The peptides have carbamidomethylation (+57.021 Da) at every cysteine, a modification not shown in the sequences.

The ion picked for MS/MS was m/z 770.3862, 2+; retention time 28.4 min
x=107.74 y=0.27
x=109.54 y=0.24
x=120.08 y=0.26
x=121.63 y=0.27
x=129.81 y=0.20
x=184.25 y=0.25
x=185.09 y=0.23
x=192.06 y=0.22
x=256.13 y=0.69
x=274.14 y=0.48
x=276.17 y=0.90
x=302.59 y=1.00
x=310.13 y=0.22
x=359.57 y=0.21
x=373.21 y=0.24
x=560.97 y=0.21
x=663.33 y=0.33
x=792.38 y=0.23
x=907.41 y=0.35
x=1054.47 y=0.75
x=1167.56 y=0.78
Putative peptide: TTAVLFDEGKSDTR - near certain, 99%
Modifications: none
Elemental formula: C65H106N18O25
Theoretical neutral mass: 1538.7577 Da
Explained intensity: 63%
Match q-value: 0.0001
From protein: Aminopeptidase (ASPBRDRAFT_45582, A0A1L9UCC8)
Position in protein: 394-407
Order taken from the database: T1-A3, G9-D12, T13-R14
Peak identities: 120.08 = imm F, 185.09 = b2-H2O, 256.13 = b3-H2O, 274.14 = b3, 276.17 = y2, 373.21 = b4, 663.33 = y6, 792.38 = y7, 907.41 = y8, 1054.47 = y9, 1167.56 = y10

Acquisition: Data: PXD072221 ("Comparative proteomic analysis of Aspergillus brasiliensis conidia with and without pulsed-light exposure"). Taxon: Aspergillus brasiliensis CBS 101740. The sample: strain: CBS 101740; material: conidia; treatment: untreated control; dose: 0 J/cm2. For digestion, trypsin was used. Spectrometer: Q Exactive HF.